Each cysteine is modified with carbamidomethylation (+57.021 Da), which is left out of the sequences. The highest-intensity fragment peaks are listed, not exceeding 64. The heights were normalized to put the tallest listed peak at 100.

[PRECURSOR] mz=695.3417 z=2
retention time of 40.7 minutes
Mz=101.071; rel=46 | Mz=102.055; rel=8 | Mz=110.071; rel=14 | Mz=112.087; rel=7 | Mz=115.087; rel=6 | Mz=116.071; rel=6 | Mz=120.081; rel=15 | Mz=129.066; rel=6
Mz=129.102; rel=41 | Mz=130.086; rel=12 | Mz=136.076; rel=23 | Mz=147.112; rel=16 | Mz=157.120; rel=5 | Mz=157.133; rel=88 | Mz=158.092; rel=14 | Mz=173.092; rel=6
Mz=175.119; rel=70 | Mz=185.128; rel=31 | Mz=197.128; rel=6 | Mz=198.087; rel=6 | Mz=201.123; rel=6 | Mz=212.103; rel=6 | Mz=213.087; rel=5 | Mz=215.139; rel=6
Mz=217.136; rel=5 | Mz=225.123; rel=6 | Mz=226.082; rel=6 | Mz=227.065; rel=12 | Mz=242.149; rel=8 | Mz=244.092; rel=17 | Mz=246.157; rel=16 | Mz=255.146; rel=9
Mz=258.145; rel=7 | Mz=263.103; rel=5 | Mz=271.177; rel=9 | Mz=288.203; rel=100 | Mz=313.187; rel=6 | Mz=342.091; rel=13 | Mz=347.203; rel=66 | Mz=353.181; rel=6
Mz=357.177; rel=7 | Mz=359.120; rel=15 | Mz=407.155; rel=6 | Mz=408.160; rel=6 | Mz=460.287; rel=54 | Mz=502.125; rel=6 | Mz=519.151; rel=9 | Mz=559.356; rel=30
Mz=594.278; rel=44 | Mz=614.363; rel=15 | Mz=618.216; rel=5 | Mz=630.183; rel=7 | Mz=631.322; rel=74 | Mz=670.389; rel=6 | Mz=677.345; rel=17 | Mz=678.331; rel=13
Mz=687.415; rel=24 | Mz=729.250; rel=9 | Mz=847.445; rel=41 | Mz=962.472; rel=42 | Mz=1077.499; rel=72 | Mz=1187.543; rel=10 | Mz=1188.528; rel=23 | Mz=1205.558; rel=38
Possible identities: {"AIQDDCQVITAR": "99%"}
Chemical formula: C56H96N18O21S | Calculated mass: 1388.6718 Da | Error: -2.1 ppm | Backbone bonds with an ion: 10 of 11 | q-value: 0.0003 | Taxon: Homo sapiens | Stretches of unproven order: A1-I2
Assigned peaks: imm Q at 101.071; imm R-NH3 at 112.087; a2+ at 157.133; y1-NH3+ at 158.092; int(TA) at 173.092; y1+ at 175.119; b2+ at 185.128; int(IT-H2O) at 197.128; int(IT) at 215.139; int(IQ) at 242.149; int(QD) at 244.092; y2+ at 246.157; b3+ at 313.187; y3+ at 347.203; int(IQD) at 357.177; int(QDD) at 359.120; y4+ at 460.287; int(QDDC) at 519.151; y5+ at 559.356; y10-H2O++ at 594.278; y6-NH3+ at 670.389; y6+ at 687.415; y7+ at 847.445; y8+ at 962.472; y9+ at 1077.499; y10-H2O+ at 1187.543; y10-NH3+ at 1188.528; y10+ at 1205.558

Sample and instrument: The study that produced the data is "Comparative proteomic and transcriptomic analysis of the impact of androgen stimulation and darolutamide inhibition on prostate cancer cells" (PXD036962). This one is from Homo sapiens. Recorded for this sample: strain: VCaP; material: prostate cancer cell line. Proteolysis: trypsin. Fragmentation by HCD; spectra measured on Q Exactive Plus.